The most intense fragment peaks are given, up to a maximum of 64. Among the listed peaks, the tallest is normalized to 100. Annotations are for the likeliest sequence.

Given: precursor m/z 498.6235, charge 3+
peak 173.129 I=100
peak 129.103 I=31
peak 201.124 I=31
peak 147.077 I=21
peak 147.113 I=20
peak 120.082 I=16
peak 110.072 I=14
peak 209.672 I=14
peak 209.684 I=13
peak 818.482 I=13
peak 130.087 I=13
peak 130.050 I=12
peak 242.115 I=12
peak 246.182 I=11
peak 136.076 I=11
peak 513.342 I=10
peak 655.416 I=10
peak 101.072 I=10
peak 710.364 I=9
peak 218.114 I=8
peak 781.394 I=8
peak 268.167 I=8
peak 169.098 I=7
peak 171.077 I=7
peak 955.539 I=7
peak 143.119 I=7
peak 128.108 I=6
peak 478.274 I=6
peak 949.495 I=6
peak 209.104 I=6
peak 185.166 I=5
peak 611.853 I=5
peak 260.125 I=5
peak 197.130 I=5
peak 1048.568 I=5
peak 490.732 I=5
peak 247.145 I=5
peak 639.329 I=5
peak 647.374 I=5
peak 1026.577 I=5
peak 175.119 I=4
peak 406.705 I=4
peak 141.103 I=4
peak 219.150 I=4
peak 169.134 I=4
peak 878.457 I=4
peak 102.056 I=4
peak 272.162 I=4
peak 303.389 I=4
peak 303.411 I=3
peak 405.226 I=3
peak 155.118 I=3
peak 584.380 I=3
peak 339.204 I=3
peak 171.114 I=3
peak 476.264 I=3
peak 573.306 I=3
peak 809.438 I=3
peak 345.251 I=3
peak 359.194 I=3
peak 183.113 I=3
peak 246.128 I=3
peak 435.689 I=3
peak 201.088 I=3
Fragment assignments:
173.129 y3^2
129.103 y1-H2O
201.124 b2
147.113 y1
110.072 Imm-H
818.482 y8
130.087 y1-NH3
246.182 y2
136.076 Imm-Y
513.342 y5
655.416 y7
268.167 VAP internal
169.098 AP internal
955.539 y9
143.119 VA-CO internal
478.274 y9^2
209.104 AH internal
611.853 y12^2
197.130 PV internal
639.329 PVAHYA internal
647.374 y13^2
1026.577 y10
141.103 AP-CO internal
169.134 PV-CO internal
272.162 b3
405.226 PVAH internal
584.380 y6
339.204 APVA internal
171.114 VA internal
345.251 y3
183.113 b2-H2O
Suggested sequence: TVAPVAHYAAPAVVK
ID confidence: high, 99%
Mods: none | Calculated monoisotopic mass: 1492.8402 Da

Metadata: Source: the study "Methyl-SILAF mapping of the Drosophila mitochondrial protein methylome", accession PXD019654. Sample source (organism): Drosophila melanogaster. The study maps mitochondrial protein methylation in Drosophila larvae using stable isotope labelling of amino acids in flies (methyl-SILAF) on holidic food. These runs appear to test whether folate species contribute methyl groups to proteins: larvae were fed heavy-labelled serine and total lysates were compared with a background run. For digestion, trypsin was used. Spectra were acquired by HCD fragmentation.